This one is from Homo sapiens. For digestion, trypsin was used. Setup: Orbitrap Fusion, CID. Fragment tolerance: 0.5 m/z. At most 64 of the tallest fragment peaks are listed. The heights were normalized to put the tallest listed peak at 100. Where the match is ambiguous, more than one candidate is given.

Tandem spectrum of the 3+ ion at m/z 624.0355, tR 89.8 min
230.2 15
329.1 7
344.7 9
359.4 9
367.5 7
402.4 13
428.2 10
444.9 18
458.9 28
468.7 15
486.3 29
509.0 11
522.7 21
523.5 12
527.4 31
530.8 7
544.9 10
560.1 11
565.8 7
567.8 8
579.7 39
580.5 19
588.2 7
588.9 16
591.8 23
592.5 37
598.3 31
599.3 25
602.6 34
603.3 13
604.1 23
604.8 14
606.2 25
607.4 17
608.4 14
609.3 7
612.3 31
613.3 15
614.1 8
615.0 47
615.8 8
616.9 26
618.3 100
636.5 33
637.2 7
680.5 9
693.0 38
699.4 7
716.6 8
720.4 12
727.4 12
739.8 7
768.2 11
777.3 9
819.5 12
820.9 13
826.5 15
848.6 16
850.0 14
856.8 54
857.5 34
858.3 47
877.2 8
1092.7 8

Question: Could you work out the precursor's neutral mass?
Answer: By the relation M = (m/z − 1.00728) × 3, M is 1869.085 Da.

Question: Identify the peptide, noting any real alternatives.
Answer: [TMT6plex]-K[TMT6plex]ESLQNLLHSSR
Probability: 0.99

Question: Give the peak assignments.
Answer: b_3 2+ (402.4); b_4 2+ (458.9); y_4 (486.3); b_6 2+ (579.7); precursor-H2O 3+ (618.3); b_7 2+ (636.5); b_8 2+ (693.0); b_2-NH3 (699.4); b_2 (716.6); y_7 (826.5); b_11 2+ (848.6)

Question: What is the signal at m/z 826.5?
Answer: The m/z 826.5 peak is y_7, meaning the last 7 residues (NLLHSSR), charge 1+.